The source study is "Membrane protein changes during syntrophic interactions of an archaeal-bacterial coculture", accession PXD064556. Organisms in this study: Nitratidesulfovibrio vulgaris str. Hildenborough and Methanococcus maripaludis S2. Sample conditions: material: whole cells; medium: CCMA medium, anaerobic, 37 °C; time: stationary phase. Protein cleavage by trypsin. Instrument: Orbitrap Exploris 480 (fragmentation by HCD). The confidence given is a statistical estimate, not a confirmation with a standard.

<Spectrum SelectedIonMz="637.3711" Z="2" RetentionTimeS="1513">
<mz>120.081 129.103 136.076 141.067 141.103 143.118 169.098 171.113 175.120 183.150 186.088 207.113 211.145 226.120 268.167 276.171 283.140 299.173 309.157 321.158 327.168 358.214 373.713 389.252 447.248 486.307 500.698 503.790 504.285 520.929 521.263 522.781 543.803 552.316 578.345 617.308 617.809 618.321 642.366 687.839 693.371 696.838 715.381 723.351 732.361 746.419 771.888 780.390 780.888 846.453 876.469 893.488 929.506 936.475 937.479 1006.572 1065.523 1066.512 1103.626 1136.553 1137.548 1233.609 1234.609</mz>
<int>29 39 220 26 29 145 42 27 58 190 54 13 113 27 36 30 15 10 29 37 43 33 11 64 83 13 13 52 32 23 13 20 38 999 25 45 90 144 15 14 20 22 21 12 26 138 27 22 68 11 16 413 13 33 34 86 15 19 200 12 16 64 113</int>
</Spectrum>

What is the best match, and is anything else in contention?
GIPIFKNDTLR (confidence 0.99)

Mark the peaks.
{"y9++": 552.316, "y7": 893.488, "y9": 1103.626, "IP-CO internal": 183.150, "a2": 143.118, "y5": 618.321, "y6": 746.419, "IP internal": 211.145, "y8": 1006.572, "y7++": 447.248, "y3": 389.252, "y1": 175.120, "y8++": 503.790, "y9-NH3++": 543.803, "b3": 268.167, "PIF internal": 358.214, "y4": 504.285, "FK internal": 276.171, "immonium F": 120.081, "b2": 171.113, "PIFKND internal": 715.381, "y7-NH3": 876.469, "PIFK internal": 486.307, "y6++": 373.713}
Likely co-fragmented peptide: GGAYPAGTPAEGWDFQKR, charge 3, m/z 636.64; its peaks: b3 186.088, y4 578.345, y5 693.371, y7 936.475, y8 1065.523, y9 1136.553, y10 1233.609